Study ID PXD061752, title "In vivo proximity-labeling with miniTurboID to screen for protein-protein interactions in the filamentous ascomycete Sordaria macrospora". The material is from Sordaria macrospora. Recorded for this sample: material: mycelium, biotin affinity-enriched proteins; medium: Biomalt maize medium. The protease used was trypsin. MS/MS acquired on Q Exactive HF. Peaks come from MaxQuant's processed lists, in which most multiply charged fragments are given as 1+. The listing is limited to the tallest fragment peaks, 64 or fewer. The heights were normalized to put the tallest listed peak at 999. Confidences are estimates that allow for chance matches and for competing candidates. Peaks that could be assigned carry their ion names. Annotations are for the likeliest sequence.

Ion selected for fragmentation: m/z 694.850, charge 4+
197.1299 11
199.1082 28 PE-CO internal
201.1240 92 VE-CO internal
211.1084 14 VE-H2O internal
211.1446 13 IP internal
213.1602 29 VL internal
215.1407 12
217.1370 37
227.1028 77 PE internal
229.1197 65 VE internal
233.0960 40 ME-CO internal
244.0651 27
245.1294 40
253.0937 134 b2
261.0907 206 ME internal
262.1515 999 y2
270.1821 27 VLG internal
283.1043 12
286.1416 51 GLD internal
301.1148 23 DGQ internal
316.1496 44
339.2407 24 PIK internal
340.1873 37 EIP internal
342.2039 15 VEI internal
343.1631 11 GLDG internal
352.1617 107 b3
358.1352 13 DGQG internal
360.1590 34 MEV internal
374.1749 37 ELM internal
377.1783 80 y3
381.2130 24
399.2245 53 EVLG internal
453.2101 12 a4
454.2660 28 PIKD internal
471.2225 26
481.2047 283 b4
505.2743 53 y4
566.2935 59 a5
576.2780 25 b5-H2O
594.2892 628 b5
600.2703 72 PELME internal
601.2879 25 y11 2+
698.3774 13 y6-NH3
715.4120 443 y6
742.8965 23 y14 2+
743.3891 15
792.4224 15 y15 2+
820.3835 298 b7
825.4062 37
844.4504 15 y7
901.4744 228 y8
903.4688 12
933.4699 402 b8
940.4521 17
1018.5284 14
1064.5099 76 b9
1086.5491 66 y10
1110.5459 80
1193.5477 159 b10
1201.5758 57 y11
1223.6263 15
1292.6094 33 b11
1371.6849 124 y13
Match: DHVEIPELMEVLGLDGQGEPIKDSR, 99%
Chemical formula: C119H194N32O42S
Monoisotopic mass: 2775.3749 Da
Matched intensity: 93%
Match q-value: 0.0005
Protein: FmHP protein (SMACR_07840, A0A8S8ZLP4)
Neutral mass: 2775.371 Da